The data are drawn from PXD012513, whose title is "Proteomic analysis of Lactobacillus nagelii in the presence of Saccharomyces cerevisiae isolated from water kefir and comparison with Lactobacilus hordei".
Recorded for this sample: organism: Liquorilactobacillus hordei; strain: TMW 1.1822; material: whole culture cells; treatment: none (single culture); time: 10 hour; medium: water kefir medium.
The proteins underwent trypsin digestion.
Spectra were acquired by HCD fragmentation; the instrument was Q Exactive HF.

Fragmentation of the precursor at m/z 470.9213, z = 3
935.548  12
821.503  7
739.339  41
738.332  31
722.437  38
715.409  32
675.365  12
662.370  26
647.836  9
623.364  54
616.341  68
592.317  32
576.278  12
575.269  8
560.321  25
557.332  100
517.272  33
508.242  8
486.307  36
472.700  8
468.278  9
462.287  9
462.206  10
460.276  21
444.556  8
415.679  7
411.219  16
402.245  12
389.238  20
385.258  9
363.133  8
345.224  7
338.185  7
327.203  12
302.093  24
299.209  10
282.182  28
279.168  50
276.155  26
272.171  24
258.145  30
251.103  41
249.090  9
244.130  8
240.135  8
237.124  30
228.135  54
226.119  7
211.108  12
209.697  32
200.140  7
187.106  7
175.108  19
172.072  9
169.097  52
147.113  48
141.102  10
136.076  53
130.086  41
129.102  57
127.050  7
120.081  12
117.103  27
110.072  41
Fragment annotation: Imm-H = 110.072 | a2 = 200.140 | b2-NH3 = 211.108 | b2 = 228.135 | y2 = 272.171 | int. VHT = 338.185 | int. TM(ox)N = 363.133 | y3 = 385.258 | y7-H2O++ = 402.245 | int. TM(ox)NV = 462.206 | y8++ = 468.278 | y4 = 486.307 | y10-CH4SO++ = 560.321 | y10++ = 592.317 | y5 = 623.364 | y11-NH3++ = 647.836 | y6 = 722.437 | y7 = 821.503 | y8 = 935.548
Sequences that fit:
  VQTM(ox)NVVHTLPR | 99%
Modifications: oxidation on M4; Chemical formula: C60H103N19O18S; Monoisotopic mass: 1409.7449 Da; Share of listed intensity explained: 27%; Bonds covered: 8 of 11; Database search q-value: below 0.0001; Taxon: Liquorilactobacillus hordei; Residues whose order the peaks leave open: V1-Q2, T3-M4, P11-R12
Likely interfering peptide: TTDKEYLPAIEK/3 at m/z 469.92, with y1 = 147.113 | y2 = 276.155 | y3 = 389.238 | y4 = 460.276 | y5 = 557.332 | b5 = 575.269 | b6 = 738.332